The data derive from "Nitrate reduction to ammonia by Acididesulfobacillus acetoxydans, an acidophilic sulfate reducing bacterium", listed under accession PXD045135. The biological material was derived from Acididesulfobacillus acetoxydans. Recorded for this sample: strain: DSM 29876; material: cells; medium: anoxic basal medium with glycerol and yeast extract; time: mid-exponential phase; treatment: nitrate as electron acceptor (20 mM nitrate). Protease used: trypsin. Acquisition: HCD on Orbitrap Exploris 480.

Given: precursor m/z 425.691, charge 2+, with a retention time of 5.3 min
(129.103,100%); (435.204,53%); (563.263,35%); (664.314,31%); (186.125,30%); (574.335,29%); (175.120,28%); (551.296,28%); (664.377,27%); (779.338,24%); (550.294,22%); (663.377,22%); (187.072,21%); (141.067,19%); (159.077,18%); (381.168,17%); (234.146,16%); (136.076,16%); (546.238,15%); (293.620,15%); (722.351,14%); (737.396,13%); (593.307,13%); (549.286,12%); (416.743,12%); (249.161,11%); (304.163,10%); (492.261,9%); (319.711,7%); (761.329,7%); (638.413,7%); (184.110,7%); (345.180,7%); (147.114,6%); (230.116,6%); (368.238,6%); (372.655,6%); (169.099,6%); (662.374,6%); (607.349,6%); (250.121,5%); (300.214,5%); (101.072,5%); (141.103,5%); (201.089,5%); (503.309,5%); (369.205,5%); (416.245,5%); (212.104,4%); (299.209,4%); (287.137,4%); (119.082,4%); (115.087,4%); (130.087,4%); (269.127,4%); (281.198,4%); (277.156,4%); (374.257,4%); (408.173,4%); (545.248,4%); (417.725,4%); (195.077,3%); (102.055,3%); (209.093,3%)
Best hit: ADTQMER
Probability: 0.99
PTMs: none
Calculated monoisotopic mass: 849.3651 Da
Share of listed intensity explained: 33%
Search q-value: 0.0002
Protein match: Peptidase M42, domain 2 (DEACI_2551, A0A8S0WZA5)
Organism: Acididesulfobacillus acetoxydans
Precursor neutral mass: 849.367 Da
Order taken from the database: none
Fragment matches: 435.204 (y3) | 563.263 (y4) | 664.314 (y5) | 175.120 (y1) | 779.338 (y6) | 187.072 (b2) | 159.077 (a2) | 381.168 (y6-H2O++) | 546.238 (y4-NH3) | 304.163 (y2) | 761.329 (y6-H2O) | 101.072 (imm Q) | 287.137 (y2-NH3) | 545.248 (y4-H2O) | 102.055 (imm E)